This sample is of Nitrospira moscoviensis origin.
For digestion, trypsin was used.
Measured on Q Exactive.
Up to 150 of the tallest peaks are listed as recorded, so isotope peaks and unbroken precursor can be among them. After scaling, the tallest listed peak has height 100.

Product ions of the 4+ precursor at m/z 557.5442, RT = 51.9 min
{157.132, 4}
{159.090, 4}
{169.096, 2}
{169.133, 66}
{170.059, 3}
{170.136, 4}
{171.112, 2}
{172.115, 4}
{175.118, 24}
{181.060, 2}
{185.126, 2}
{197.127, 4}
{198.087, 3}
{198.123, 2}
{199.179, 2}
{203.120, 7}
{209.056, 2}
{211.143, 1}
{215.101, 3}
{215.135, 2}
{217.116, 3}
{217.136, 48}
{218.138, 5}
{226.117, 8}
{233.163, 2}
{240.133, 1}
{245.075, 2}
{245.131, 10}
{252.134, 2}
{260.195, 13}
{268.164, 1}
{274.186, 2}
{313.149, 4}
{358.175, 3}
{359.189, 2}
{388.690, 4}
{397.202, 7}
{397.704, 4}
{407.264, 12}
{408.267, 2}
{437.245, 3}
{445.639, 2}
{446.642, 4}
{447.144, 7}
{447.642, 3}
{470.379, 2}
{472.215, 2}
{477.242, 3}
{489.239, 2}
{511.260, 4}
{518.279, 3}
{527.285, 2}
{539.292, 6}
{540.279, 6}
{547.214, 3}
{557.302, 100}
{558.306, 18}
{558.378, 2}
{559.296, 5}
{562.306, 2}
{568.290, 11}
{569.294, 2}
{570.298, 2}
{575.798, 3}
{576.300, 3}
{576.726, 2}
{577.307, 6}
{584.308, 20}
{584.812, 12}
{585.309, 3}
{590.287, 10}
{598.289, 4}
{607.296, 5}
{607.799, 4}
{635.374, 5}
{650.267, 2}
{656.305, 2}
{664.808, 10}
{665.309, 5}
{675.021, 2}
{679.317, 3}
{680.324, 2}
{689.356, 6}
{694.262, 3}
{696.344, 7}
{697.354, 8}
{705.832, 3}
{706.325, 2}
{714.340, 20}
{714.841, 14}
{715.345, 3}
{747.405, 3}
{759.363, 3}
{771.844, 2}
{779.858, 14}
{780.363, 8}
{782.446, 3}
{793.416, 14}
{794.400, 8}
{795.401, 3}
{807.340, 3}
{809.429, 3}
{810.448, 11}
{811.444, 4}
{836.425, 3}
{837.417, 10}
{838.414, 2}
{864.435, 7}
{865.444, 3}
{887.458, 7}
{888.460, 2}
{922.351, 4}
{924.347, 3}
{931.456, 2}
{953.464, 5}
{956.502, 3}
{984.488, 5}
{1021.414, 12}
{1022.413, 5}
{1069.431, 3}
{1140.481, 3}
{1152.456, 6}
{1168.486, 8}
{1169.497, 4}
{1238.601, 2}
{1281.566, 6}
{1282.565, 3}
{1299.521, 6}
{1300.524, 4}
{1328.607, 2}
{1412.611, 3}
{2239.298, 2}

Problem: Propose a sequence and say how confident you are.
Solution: SNRPELIKDNPVAPQMYVR (confident, 99%)

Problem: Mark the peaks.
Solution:
mz,ion
175.118,y1
274.186,y2
437.245,y3
568.290,y4
696.344,y5
397.202,y6++
864.435,y7
358.175,b3
697.354,b6
810.448,b7
527.285,b9++
584.308,b10++
679.317,y5-NH3
388.690,y6-NH3++
793.416,b7-NH3
518.279,b9-H2O++
575.798,b10-NH3++
887.458,b16-NH3++
782.446,a7
268.164,internal PVA
397.704,y6++ 13C
569.294,y4 13C
576.300,b10-NH3++ 13C
584.812,b10++ 13C
585.309,b10++ 13C2
680.324,y5-NH3 13C
811.444,b7 13C
865.444,y7 13C

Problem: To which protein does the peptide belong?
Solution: Uncharacterized protein (NITMOv2_2214, A0A0K2GCE6), residues 4 to 22.

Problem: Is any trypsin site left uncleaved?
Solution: Total missed: 1 (after K8).

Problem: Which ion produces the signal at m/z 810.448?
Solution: The peak at m/z 810.448 comes from b7, that is, the first 7 residues (SNRPELI), charge 1+.

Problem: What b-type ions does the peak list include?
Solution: b3, b6, b7, b9 and b10.